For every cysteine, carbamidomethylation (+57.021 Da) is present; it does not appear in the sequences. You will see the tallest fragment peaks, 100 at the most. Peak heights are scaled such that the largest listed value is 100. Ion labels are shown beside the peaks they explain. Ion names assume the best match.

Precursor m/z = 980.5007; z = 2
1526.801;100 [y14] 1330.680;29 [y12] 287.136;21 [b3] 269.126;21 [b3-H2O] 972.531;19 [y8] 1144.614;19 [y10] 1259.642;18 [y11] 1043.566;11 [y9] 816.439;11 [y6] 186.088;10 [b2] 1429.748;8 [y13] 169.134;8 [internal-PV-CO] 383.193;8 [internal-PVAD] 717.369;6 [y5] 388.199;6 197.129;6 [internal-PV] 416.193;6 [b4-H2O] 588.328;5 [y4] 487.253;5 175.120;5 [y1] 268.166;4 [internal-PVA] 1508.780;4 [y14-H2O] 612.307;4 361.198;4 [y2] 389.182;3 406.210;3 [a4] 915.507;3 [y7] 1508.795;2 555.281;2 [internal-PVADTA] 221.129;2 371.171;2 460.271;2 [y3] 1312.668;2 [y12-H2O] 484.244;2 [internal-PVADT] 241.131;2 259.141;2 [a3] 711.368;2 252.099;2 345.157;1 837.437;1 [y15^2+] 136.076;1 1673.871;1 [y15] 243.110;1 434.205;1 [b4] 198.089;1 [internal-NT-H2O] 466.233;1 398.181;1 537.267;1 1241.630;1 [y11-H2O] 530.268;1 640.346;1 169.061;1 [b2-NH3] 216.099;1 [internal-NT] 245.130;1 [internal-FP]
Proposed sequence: ANTFPVADTAGVVEQVWR, probability 0.99
Mass error: +0.9 ppm | Explained intensity: 90% | Bonds covered: 16 of 17 | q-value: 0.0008 | Protein match: Dihydroorotase (pyrC, A0ABY3ZA97) | Location: 90-107 | Organism: Streptomyces rimosus

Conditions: Origin (species): Streptomyces rimosus subsp. rimosus. The sample: material: cells. Digested with trypsin. Which instrument? Q Exactive HF. Processing: isotope clusters collapsed and converted to charge 1; other peaks left as measured.